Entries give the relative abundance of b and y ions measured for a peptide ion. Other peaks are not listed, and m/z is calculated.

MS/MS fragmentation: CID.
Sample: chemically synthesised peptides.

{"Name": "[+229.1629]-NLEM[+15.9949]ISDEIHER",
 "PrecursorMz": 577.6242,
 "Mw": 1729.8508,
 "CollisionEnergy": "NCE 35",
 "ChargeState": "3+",
 "mz": [175.119, 221.114, 277.656, 304.162, 342.177, 344.213, 399.691, 441.220, 443.207, 457.297, 499.749, 554.305, 586.340, 683.347, 694.330, 714.356, 733.375, 778.877, 798.374, 846.459, 885.406, 933.491, 998.490, 1048.518, 1145.526, 1177.561, 1290.645],
 "y": [100, 100, 190, 310, 90, 160, 100, 660, 590, 470, 190, 630, 640, 280, 50, 330, 1000, 310, 790, 290, 880, 60, 230, 120, 20, 80, 30],
 "ann": ["y1", "y3^2+", "y4^2+", "y2", "y5^2+", "b1", "y6^2+", "y3", "y7^2+", "b2", "y8^2+", "y4", "b3", "y5", "y11^2+", "b10^2+", "b4", "b11^2+", "y6", "b5", "y7", "b6", "y8", "b7", "y9", "b8", "b9"]}

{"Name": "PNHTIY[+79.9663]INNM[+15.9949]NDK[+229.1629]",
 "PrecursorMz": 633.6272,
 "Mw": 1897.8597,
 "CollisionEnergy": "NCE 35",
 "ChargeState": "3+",
 "mz": [246.155, 303.176, 349.162, 376.276, 403.665, 433.716, 450.210, 460.207, 490.737, 491.303, 517.229, 547.279, 563.294, 574.250, 605.346, 647.768, 668.794, 704.789, 725.336, 752.381, 762.303, 775.860, 806.323, 844.389, 866.424, 901.411, 919.407, 980.467, 1033.450, 1093.551, 1147.493],
 "y": [14, 29, 72, 957, 58, 493, 101, 72, 304, 696, 261, 391, 449, 304, 1000, 203, 464, 319, 58, 159, 348, 72, 246, 72, 72, 72, 290, 14, 232, 58, 87],
 "ann": ["y2^2+", "y3^2+", "b3", "y1", "b6^2+", "y5^2+", "b4", "b7^2+", "y6^2+", "y2", "b8^2+", "y7^2+", "b5", "b9^2+", "y3", "b10^2+", "y8^2+", "b11^2+", "y9^2+", "y4", "b12^2+", "y10^2+", "b6", "y11^2+", "y5", "y12^2+", "b7", "y6", "b8", "y7", "b9"]}

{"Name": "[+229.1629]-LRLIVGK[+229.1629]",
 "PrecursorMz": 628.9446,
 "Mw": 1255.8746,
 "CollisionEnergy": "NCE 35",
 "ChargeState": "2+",
 "mz": [343.254, 363.265, 376.276, 379.771, 412.800, 433.297, 441.310, 457.821, 499.355, 532.366, 612.439, 645.450, 725.523, 758.534, 824.592, 881.613, 914.635],
 "y": [488, 47, 1000, 47, 47, 651, 70, 651, 582, 698, 442, 465, 209, 977, 349, 349, 349],
 "ann": ["b1", "b4^2+", "y1", "y5^2+", "b5^2+", "y2", "b6^2+", "y6^2+", "b2", "y3", "b3", "y4", "b4", "y5", "b5", "b6", "y6"]}

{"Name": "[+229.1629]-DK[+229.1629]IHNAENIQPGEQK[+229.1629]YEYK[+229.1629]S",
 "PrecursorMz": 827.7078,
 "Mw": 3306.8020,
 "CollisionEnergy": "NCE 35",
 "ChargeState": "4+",
 "mz": [345.197, 351.731, 408.273, 463.308, 476.803, 511.617, 533.824, 562.975, 569.343, 626.371, 633.864, 638.371, 690.885, 702.455, 724.384, 747.427, 755.414, 766.922, 786.078, 795.432, 797.451, 811.457, 815.539, 843.959, 851.806, 894.820, 907.988, 918.477, 949.174, 952.598, 964.530, 1017.044, 1021.552, 1066.641, 1086.073, 1121.591, 1178.613, 1247.142, 1266.721, 1275.735, 1277.205, 1303.684, 1403.793, 1493.848, 1532.836, 1621.906, 1686.910],
 "y": [70, 30, 30, 80, 170, 10, 130, 40, 160, 100, 140, 50, 320, 180, 30, 380, 100, 60, 20, 100, 160, 280, 40, 1000, 30, 50, 170, 80, 20, 50, 150, 50, 100, 10, 120, 130, 130, 20, 10, 10, 10, 10, 10, 10, 30, 20, 30],
 "ann": ["b1", "b2^2+", "b3^2+", "y2", "b4^2+", "y8^3+", "b5^2+", "y10^3+", "b6^2+", "y3", "b7^2+", "y6^2+", "b8^2+", "b2", "y14^3+", "b9^2+", "y4", "y8^2+", "y16^3+", "y9^2+", "b15^3+", "b10^2+", "b3", "y10^2+", "b16^3+", "b17^3+", "y11^2+", "y5", "b18^3+", "b4", "y12^2+", "b14^2+", "y13^2+", "b5", "y14^2+", "y15^2+", "y16^2+", "y17^2+", "b7", "y6", "b16^2+", "y18^2+", "y7", "b9", "y8", "b10", "y10"]}

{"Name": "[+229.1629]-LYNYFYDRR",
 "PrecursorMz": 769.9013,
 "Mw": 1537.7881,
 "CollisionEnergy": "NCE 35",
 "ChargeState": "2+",
 "mz": [331.220, 343.254, 378.693, 506.318, 517.246, 598.778, 609.310, 620.361, 682.845, 756.379, 783.424, 919.442, 930.492, 1033.485, 1093.556, 1196.548, 1208.583, 1364.684],
 "y": [250, 80, 10, 60, 10, 30, 20, 80, 620, 40, 70, 30, 70, 20, 50, 20, 1000, 450],
 "ann": ["y2", "b1", "y5^2+", "b2", "y7^2+", "y8^2+", "y4", "b3", "b8^2+", "y5", "b4", "y6", "b5", "y7", "b6", "y8", "b7", "b8"]}

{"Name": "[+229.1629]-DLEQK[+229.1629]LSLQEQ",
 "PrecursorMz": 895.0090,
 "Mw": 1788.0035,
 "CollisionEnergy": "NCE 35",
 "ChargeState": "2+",
 "mz": [345.197, 458.281, 536.824, 537.821, 587.324, 593.366, 604.294, 636.882, 693.424, 715.382, 757.453, 821.974, 1072.640, 1074.636, 1185.724, 1202.694, 1272.756, 1331.737, 1385.840, 1444.821, 1513.899],
 "y": [90, 40, 90, 30, 110, 120, 10, 250, 210, 50, 730, 1000, 80, 50, 130, 60, 50, 30, 60, 50, 20],
 "ann": ["b1", "b2", "b5^2+", "y7^2+", "b3", "b6^2+", "y5", "b7^2+", "b8^2+", "b4", "b9^2+", "b10^2+", "b5", "y7", "b6", "y8", "b7", "y9", "b8", "y10", "b9"]}

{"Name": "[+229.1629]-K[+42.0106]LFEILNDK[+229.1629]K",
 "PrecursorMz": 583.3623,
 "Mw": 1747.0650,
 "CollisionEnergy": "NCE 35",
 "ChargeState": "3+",
 "mz": [252.689, 310.202, 367.224, 395.239, 400.276, 423.766, 451.781, 480.308, 504.371, 508.323, 513.360, 565.345, 619.398, 622.858, 660.428, 674.906, 733.441, 789.471, 801.487, 846.525, 902.555, 959.609, 1015.639, 1129.682, 1244.709],
 "y": [250, 120, 230, 270, 120, 330, 10, 530, 300, 70, 310, 210, 230, 20, 150, 120, 620, 1000, 320, 210, 500, 20, 80, 20, 90],
 "ann": ["y2^2+", "y3^2+", "y4^2+", "b4^2+", "b1", "y5^2+", "b5^2+", "y6^2+", "y2", "b6^2+", "b2", "b7^2+", "y3", "b8^2+", "b3", "y9^2+", "y4", "b4", "b9^2+", "y5", "b5", "y6", "b6", "b7", "b8"]}

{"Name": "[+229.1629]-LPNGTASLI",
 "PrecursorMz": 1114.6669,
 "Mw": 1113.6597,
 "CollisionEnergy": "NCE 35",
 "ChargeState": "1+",
 "mz": [343.254, 554.350, 561.324, 611.371, 712.419, 772.420, 783.456, 870.488, 983.572],
 "y": [110, 90, 10, 60, 240, 1000, 360, 620, 950],
 "ann": ["b1", "b3", "y6", "b4", "b5", "y8", "b6", "b7", "b8"]}

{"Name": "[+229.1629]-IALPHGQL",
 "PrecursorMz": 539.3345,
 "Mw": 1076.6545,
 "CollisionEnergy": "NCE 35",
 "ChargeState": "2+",
 "mz": [260.160, 317.182, 343.254, 381.247, 409.758, 414.291, 454.241, 473.787, 527.375, 551.294, 624.428, 664.378, 735.415, 761.487, 818.509],
 "y": [20, 40, 40, 390, 290, 80, 40, 1000, 580, 130, 120, 20, 20, 330, 130],
 "ann": ["y2", "y3", "b1", "b5^2+", "b6^2+", "b2", "y4", "b7^2+", "b3", "y5", "b4", "y6", "y7", "b5", "b6"]}

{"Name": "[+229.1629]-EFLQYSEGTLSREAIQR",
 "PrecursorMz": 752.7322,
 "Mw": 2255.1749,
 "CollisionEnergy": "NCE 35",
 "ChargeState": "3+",
 "mz": [303.178, 359.213, 416.262, 430.241, 487.299, 506.281, 537.307, 565.817, 616.341, 619.365, 630.339, 673.855, 755.386, 772.442, 819.416, 820.928, 859.474, 875.958, 885.449, 910.487, 920.968, 949.492, 977.510, 997.519, 1041.539, 1126.562, 1130.628, 1183.583, 1284.631, 1346.702],
 "y": [46, 185, 46, 46, 277, 200, 31, 1000, 185, 400, 46, 215, 31, 62, 123, 108, 92, 277, 415, 231, 261, 569, 554, 123, 892, 261, 31, 46, 62, 92],
 "ann": ["y2", "b1", "y3", "y7^2+", "y4", "b2", "y9^2+", "y10^2+", "y5", "b3", "y11^2+", "y12^2+", "y13^2+", "y6", "y14^2+", "b12^2+", "y7", "y15^2+", "b13^2+", "b5", "b14^2+", "y16^2+", "b15^2+", "b6", "b16^2+", "b7", "y10", "b8", "b9", "y12"]}

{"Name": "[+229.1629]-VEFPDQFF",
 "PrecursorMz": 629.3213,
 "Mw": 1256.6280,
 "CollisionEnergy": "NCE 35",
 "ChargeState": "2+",
 "mz": [313.155, 329.239, 441.213, 458.281, 556.240, 605.350, 653.293, 800.361, 817.429, 929.404, 945.488, 1092.556],
 "y": [303, 30, 61, 182, 182, 575, 394, 151, 61, 61, 1000, 121],
 "ann": ["y2", "b1", "y3", "b2", "y4", "b3", "y5", "y6", "b5", "y7", "b6", "b7"]}

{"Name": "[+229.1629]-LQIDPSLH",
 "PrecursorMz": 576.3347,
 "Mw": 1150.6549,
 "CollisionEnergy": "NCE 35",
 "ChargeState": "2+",
 "mz": [269.161, 343.254, 356.193, 453.246, 471.313, 584.397, 699.424, 883.509, 996.593],
 "y": [30, 20, 10, 810, 20, 10, 1000, 40, 300],
 "ann": ["y2", "b1", "y3", "y4", "b2", "b3", "b4", "b6", "b7"]}

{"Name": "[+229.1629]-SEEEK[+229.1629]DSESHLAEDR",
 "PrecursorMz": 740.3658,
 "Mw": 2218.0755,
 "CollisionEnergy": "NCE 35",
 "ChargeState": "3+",
 "mz": [290.146, 317.202, 370.688, 419.188, 446.245, 490.226, 522.241, 531.298, 575.287, 579.755, 588.811, 603.310, 632.327, 696.848, 704.330, 758.384, 808.894, 822.905, 827.401, 865.436, 887.426, 900.954, 951.948, 956.443, 965.476, 1022.989, 1043.475, 1061.588, 1158.502, 1176.615, 1392.689, 1479.722],
 "y": [130, 30, 10, 20, 70, 50, 20, 70, 110, 40, 1000, 80, 80, 330, 130, 140, 340, 140, 160, 190, 130, 190, 60, 80, 410, 630, 370, 10, 30, 70, 20, 10],
 "ann": ["y2", "b1", "y6^2+", "y3", "b2", "y4", "y9^2+", "b5^2+", "b3", "y10^2+", "b6^2+", "y5", "b7^2+", "b8^2+", "b4", "y11^2+", "b10^2+", "y12^2+", "y7", "b11^2+", "y13^2+", "b12^2+", "y14^2+", "y8", "b13^2+", "b14^2+", "y9", "b5", "y10", "b6", "b8", "b9"]}